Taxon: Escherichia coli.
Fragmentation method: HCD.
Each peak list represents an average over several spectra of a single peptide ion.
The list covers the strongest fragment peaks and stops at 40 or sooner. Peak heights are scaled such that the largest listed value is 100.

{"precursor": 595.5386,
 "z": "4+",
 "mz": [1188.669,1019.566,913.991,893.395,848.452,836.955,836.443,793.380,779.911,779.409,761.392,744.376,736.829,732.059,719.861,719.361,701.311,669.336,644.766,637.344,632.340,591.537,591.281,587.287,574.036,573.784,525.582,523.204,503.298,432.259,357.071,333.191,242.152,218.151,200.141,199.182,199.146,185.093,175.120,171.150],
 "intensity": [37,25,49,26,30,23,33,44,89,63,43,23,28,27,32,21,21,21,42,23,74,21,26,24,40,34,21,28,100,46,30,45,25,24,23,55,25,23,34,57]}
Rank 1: SPENHNVDHEEIAKFEAVASR
Confidence in the match: firm, 99%
Alternatives: none
Cleavages seen: 11 of 20
Assigned peaks: 175.12 -> y1 | 185.09 -> b2 | 242.15 -> int(AVA) | 333.19 -> y3 | 432.26 -> y4 | 503.30 -> y5 | 573.78 -> y20(4+) | 574.04 -> y20(4+) 13C | 591.28 -> p-NH3(4+) | 591.54 -> p-NH3(4+) 13C | 632.34 -> y6 | 644.77 -> b11(2+) | 701.31 -> b12(2+) | 736.83 -> b13(2+) | 779.41 -> y7